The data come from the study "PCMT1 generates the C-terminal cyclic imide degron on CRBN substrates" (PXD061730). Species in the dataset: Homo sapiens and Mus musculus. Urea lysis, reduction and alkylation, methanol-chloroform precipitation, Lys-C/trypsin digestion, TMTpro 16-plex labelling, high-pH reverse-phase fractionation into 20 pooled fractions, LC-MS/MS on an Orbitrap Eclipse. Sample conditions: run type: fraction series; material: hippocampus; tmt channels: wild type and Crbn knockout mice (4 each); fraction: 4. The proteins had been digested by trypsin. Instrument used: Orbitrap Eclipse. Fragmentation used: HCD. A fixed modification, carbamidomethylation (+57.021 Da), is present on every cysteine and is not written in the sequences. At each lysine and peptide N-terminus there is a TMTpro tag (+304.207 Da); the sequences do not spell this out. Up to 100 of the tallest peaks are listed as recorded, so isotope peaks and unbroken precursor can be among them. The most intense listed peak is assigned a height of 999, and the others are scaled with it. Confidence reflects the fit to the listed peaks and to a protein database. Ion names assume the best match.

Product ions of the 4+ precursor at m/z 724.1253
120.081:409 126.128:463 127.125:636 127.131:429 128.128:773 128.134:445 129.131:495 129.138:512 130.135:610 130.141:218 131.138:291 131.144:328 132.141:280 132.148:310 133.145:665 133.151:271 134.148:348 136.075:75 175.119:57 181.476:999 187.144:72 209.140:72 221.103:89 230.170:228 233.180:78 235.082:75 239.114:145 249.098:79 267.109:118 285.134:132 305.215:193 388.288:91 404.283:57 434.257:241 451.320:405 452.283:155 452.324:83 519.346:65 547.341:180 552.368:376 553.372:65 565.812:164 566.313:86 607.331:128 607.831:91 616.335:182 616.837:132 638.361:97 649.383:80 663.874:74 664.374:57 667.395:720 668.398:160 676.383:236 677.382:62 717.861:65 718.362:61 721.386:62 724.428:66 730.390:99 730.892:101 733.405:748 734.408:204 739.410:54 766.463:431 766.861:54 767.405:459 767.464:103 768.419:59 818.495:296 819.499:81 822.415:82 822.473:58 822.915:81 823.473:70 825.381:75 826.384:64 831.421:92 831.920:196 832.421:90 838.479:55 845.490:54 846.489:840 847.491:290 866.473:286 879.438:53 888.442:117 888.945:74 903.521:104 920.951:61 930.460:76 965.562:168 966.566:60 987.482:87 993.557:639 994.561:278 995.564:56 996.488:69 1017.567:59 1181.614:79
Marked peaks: 120.081 immonium F, 126.128 tag reporter, 127.125 tag reporter, 127.131 tag reporter, 128.128 tag reporter, 128.134 tag reporter, 129.131 tag reporter, 129.138 tag reporter, 130.135 tag reporter, 130.141 tag reporter, 131.138 tag reporter, 131.144 tag reporter, 132.141 tag reporter, 132.148 tag reporter, 133.145 tag reporter, 133.151 tag reporter, 134.148 tag reporter, 221.103 int HT-H2O, 239.114 int HT, 285.134 int FH, 305.215 tag ion, 434.257 b1+, 451.320 y1+, 452.324 y1+ isotope, 519.346 a2+, 547.341 b2+, 552.368 y2+, 553.372 y2+ isotope, 565.812 b7++, 566.313 b7++ isotope, 607.331 b8-H2O++, 607.831 b8-H2O++ isotope, 616.335 b8++, 616.837 b8++ isotope, 649.383 y3-H2O+, 663.874 b9-H2O++, 664.374 b9-H2O++ isotope, 667.395 y3+, 668.398 y3+ isotope, 676.383 b3+, 677.382 b3+ isotope, 717.861 y10++, 718.362 y10++ isotope, 721.386 b10-H2O++, 730.390 b10++, 730.892 b10++ isotope, 733.405 b4+, 734.408 b4+ isotope, 766.463 y4+, 766.861 y11-NH3++, 767.464 y4+ isotope, 818.495 a5+, 819.499 a5+ isotope, 822.415 b12-H2O++, 822.915 b12-H2O++ isotope, 831.421 b12++, 831.920 y12++, 832.421 y12++ isotope, 846.489 b5+, 847.491 b5+ isotope, 879.438 b13-H2O++, 888.442 b13++, 888.945 b13++ isotope, 903.521 y5+, 930.460 b14-NH3++, 965.562 a6+, 966.566 a6+ isotope, 987.482 b15-NH3++, 993.557 b6+, 994.561 b6+ isotope, 995.564 b6+ 2nd isotope, 1017.567 y6+
Sequence: ELEGLFHTIDSDNTNHVDTK
ID confidence: 0.99
Modifications: only the fixed ones | Molecular formula: C113[13C]14H199N29[15N]4O43 | Precursor error: -1.0 ppm | Bonds covered: 17 of 19 | Species: Mus musculus | Neutral mass: 2892.472 Da | Residues the ladder does not order: I9-D10, S11-D12